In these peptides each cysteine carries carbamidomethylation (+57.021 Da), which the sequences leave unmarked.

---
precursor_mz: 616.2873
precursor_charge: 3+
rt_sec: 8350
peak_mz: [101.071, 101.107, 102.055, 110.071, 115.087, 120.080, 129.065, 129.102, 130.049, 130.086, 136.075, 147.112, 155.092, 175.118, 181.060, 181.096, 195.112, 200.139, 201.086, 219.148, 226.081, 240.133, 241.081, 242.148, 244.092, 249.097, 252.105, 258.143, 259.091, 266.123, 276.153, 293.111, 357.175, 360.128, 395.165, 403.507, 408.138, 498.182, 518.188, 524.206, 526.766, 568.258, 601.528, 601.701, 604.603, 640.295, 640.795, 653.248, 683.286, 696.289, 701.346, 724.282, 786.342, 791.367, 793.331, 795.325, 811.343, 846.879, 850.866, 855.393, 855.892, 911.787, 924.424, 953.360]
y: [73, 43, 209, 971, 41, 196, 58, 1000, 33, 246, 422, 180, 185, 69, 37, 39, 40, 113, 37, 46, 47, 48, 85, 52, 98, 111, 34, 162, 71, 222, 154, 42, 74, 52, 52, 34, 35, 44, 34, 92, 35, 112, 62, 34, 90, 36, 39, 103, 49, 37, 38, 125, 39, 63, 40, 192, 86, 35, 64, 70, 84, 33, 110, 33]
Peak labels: {"immonium Q": 101.071, "immonium K": 101.107, "immonium E": 102.055, "immonium H": 110.071, "y1-H2O": 129.102, "y1-NH3": 130.086, "immonium Y": 136.075, "y1": 147.112, "int(AK)": 200.139, "int(EA)": 201.086, "int(EE-H2O)": 241.081, "int(IQ)": 242.148, "int(QD)": 244.092, "b2-NH3": 249.097, "y2-H2O": 258.143, "int(EE)": 259.091, "b2": 266.123, "y2": 276.153, "int(YE)": 293.111, "int(IQD)": 357.175, "b3": 395.165, "int(DYE)": 408.138, "b4": 524.206, "y8++": 526.766, "y4": 568.258, "b11++": 640.295, "b11++ isotope": 640.795, "b5": 653.248, "y5": 683.286, "a6": 696.289, "b6": 724.282, "b13++": 786.342, "y13++": 791.367, "y6-H2O": 793.331, "b7": 795.325, "y6": 811.343, "y14-NH3++": 846.879, "b14++": 850.866, "y14++": 855.393, "y14++ isotope": 855.892, "y7": 924.424}
Plausible peptides:
* HQEEEAAKIQDYEEK | very strong
Calculated mass: 1845.8381 Da; Error: +1.1 ppm; Explained intensity: 82%

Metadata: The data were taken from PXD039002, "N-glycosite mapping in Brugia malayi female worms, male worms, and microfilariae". Derived from Brugia malayi. Sample conditions: material: whole worms; time: adult male; treatment: PNGase F deglycosylation in 18O water; extract: total tryptic peptides (no enrichment). For digestion, trypsin was used. Measured on Q Exactive.